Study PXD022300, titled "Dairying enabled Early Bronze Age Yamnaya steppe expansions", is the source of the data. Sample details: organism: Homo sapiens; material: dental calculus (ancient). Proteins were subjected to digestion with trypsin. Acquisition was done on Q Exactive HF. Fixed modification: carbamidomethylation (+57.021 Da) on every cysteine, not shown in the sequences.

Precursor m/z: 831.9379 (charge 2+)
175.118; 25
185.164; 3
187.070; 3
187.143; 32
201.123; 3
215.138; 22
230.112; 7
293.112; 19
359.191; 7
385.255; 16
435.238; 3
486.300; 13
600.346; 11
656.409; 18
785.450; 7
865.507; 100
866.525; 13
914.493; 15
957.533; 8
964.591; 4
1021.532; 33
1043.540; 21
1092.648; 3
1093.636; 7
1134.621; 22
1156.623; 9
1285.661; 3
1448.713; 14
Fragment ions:
175.118,y1
385.255,y3
486.300,y4
656.409,y6
785.450,y7
914.493,y8
1043.540,y9
1156.623,y10
1285.661,y11
1448.713,y12
215.138,b2
187.143,a2
187.070,internal EG
293.112,internal YE
Peptide candidates:
1. TIYELEEEGITPIR (confidence 99%)
Molecular formula: C74H119N17O26
Precursor mass error: +6.0 ppm
Share of listed intensity explained: 49%
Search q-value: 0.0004
Observed mass: 1661.861 Da